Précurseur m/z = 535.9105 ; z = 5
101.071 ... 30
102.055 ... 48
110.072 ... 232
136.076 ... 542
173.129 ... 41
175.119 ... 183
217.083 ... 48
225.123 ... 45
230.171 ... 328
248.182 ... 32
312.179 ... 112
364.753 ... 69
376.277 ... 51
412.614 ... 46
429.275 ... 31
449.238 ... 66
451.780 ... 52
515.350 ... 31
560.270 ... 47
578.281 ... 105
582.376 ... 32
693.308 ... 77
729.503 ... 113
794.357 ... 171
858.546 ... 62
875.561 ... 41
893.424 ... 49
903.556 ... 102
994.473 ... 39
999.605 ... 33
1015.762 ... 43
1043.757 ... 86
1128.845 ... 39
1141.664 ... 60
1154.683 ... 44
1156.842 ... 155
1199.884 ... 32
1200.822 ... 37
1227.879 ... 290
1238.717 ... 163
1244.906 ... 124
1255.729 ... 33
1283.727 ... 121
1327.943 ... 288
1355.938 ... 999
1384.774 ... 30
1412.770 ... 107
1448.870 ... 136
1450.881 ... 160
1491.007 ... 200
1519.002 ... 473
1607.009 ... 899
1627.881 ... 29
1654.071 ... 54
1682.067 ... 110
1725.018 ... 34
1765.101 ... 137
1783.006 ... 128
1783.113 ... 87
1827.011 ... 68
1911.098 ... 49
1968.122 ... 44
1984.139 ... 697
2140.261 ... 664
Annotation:
immonium Q: 101.071
immonium E: 102.055
immonium H: 110.072
immonium Y: 136.076
y1: 175.119
int. TD: 217.083
y3++: 225.123
tag ion: 230.171
y2: 312.179
y3: 449.238
y4-H2O: 560.270
y4: 578.281
y5: 693.308
y6: 794.357
y7: 893.424
y8: 994.473
a3: 1015.762
b3: 1043.757
a4: 1128.845
b4: 1156.842
a5: 1199.884
b5: 1227.879
a6: 1327.943
b6: 1355.938
a7: 1491.007
b7: 1519.002
a8: 1654.071
b8: 1682.067
b9-H2O: 1765.101
b9: 1783.113
Putative IDs: {"(tmt)-K(tmt)K(tmt)VLAQYYTVTDEHHR": "firm, 99%"}
Modified residues: a TMT 6/10/11-plex tag on the N-terminus, a TMT 6/10/11-plex tag on K1 and a TMT 6/10/11-plex tag on K2
Elemental formula: C113[13C]12H198N29[15N]3O32
Share of listed intensity explained: 54%
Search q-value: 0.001
Species: Homo sapiens
Precursor neutral mass: 2674.516 Da

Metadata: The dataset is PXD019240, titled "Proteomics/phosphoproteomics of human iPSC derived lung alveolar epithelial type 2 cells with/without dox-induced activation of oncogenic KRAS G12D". The sample was prepared from Homo sapiens. The sample: strain: iPSC line with NKX2-1 GFP and SFTPC tdTomato reporters; material: iPSC-derived alveolar epithelial type 2 cells; genotype: doxycycline-inducible KRAS G12D in AAVS1; extract: whole proteome; tmt mix: doxycycline vs vehicle. Proteins were digested with trypsin. Mass spectrometer used: Q Exactive HF-X. Where isotope peaks gave a fragment's charge, it was converted to its singly charged m/z.